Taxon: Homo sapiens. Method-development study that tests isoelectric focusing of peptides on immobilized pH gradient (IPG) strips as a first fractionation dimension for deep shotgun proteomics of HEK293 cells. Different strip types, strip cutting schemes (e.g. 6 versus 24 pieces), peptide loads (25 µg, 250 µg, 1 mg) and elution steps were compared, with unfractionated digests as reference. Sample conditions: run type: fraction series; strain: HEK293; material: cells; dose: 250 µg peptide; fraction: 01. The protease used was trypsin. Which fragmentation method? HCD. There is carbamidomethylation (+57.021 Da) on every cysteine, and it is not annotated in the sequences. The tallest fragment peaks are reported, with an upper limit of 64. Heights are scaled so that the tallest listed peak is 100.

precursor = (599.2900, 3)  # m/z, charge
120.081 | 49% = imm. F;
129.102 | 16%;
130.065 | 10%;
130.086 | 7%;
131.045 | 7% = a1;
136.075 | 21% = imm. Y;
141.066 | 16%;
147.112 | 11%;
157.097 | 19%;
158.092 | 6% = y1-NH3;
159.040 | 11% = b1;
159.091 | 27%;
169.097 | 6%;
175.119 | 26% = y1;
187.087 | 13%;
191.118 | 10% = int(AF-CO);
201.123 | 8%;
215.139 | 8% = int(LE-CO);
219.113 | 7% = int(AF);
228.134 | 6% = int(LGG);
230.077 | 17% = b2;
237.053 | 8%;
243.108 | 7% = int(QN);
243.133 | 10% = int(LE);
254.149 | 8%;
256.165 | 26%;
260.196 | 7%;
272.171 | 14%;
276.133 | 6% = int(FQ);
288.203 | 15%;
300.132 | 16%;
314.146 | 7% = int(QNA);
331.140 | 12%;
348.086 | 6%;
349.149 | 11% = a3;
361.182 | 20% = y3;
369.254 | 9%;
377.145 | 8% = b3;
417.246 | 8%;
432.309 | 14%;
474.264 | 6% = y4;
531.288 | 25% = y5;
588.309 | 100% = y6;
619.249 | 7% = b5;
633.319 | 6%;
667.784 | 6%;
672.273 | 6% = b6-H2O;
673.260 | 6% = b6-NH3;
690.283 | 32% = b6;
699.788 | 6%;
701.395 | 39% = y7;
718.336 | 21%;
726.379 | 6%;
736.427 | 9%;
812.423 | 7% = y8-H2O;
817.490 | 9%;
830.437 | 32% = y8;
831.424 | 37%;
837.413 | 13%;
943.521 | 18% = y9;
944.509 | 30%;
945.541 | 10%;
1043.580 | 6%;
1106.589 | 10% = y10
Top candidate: [+43.0058]-DAFQNAYLELGGLGER
Certainty: high
Molecular formula: C78H118N22O27
Monoisotopic mass: 1794.8537 Da
Explained intensity: 55%
Protein match: Sodium/potassium-transporting ATPase subunit alpha-1 (ATP1A1, P05023)
Precursor neutral mass: 1794.848 Da
Stretches of unproven order: Q4-N5, G14-E15